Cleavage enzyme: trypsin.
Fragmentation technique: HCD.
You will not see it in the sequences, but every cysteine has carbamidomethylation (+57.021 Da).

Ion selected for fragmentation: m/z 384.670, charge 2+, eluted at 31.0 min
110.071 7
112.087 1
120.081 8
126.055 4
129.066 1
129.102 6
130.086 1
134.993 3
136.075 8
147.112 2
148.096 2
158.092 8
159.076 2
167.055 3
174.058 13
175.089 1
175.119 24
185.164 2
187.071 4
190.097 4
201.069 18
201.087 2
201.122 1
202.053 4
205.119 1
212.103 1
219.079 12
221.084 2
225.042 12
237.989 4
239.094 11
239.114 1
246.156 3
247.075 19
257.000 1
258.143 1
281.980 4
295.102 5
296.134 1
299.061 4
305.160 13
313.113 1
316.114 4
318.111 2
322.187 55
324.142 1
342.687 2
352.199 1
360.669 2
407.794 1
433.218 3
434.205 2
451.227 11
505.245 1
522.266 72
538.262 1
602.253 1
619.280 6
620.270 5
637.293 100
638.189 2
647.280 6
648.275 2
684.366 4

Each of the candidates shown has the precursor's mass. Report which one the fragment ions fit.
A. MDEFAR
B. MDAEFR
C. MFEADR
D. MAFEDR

Pick B, MDAEFR. Counting the matched b and y ions gives 5 for A, 7 for B, 2 for C and 2 for D.

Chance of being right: 99%
Peak annotations: 112.087 [immonium R-NH3], 120.081 [immonium F], 158.092 [y1-NH3], 159.076 [internal DA-CO], 175.119 [y1], 187.071 [internal DA], 201.087 [internal AE], 219.079 [a2], 247.075 [b2], 305.160 [y2-NH3], 316.114 [internal DAE], 318.111 [b3], 322.187 [y2], 433.218 [y3-H2O], 434.205 [y3-NH3], 451.227 [y3], 505.245 [y4-NH3], 522.266 [y4], 619.280 [y5-H2O], 620.270 [y5-NH3], 637.293 [y5]